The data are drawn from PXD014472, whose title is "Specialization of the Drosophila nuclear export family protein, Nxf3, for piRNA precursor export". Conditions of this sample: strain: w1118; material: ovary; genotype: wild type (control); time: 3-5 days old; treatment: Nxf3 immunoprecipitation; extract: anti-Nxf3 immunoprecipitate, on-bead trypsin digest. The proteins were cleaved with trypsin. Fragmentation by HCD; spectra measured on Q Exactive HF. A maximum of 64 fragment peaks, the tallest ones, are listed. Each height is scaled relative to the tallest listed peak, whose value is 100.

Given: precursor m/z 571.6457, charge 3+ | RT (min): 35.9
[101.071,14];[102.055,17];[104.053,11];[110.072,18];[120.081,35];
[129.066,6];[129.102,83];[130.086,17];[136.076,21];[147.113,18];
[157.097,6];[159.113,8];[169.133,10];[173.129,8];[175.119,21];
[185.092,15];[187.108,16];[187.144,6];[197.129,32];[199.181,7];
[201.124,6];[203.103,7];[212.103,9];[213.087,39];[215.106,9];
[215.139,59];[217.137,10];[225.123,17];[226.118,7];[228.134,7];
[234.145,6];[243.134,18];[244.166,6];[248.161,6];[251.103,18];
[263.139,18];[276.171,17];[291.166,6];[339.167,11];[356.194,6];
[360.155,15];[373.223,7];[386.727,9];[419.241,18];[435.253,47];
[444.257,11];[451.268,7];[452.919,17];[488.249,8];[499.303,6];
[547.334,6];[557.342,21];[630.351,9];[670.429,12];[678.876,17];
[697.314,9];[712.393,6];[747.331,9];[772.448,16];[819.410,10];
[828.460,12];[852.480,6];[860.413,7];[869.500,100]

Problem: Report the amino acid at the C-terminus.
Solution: Arginine [R].

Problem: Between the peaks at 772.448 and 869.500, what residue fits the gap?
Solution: Delta = 97.052; match: proline (P) (residue mass 97.053).

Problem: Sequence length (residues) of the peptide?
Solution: It contains 14 residues.

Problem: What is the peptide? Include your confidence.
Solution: ELNPDFKPPQKPFR
Est. probability: 99%
Alternative assignments: none close

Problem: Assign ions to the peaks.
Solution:
mz,ion
175.12,y1+
419.24,y3+
547.33,y4+
772.45,y6+
386.73,y6++
869.50,y7+
435.25,y7++
499.30,y8++
630.35,y10++
678.88,y11++
452.92,y11+++
243.13,b2+
852.48,y7-NH3+
225.12,b2-H2O+
339.17,b3-H2O+
102.06,a1+
215.14,a2+
360.16,internal PDF
373.22,internal FKP
451.27,internal KPPQ
488.25,internal PDFK
101.07,imm. Q
120.08,imm. F